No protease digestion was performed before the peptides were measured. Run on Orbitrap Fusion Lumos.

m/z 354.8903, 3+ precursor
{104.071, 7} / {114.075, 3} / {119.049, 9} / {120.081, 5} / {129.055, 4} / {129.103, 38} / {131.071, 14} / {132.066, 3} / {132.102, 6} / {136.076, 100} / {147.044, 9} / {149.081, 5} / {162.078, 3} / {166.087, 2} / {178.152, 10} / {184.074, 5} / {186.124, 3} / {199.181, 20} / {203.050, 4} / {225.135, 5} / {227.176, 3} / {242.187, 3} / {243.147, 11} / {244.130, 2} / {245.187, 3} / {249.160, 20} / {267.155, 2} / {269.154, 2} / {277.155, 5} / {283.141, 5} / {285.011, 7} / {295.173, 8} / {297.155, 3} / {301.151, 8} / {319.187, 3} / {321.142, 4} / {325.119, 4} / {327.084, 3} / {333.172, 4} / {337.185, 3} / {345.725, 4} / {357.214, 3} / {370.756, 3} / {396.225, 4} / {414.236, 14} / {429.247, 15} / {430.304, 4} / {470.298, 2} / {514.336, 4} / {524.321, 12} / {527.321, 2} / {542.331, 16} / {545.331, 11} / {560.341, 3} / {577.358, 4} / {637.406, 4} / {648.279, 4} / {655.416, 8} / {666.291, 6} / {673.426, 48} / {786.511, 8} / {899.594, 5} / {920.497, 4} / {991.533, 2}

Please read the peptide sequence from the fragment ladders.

The neutral mass of the precursor (m/z 354.8903, 3+) is 1061.649 Da.

y fragments, read from the C-terminus, starting with one water and one proton (19.018):
y1 132.102: +113.084 = L/I
y2 245.187: +113.085 = L/I
y4 430.304: +185.117 = a gap, perhaps G + K
y5 545.331: +115.027 = D
y6 673.426: +128.095 = K
y7 786.511: +113.085 = L/I
y8 899.594: +113.083 = L/I
Gap from the last y ion to MH+: 163.06 = Y

Partial sequence: YLLKD(185.117 Da)LL. L is written for L/I.

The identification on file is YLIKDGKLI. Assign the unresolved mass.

GK accounts for the 185.117 gap (calc. 185.116).
Whole peptide: calculated 1061.648 Da, measured 1061.649.

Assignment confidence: 99%
Fragment assignments:
- y1, 132.102
- imm. Y, 136.076
- int GK, 186.124
- y2-H2O, 227.176
- int IK, 242.187
- int KD, 244.130
- y2, 245.187
- a2, 249.160
- b2, 277.155
- int KDG, 301.151
- b6-NH3^2+, 337.185
- int IKD, 357.214
- int IKDG, 414.236
- int KDGK, 429.247
- y4, 430.304
- int LIKD, 470.298
- y5-H2O, 527.321
- y5, 545.331
- y6-H2O, 655.416
- y6, 673.426
- y7, 786.511
- y8, 899.594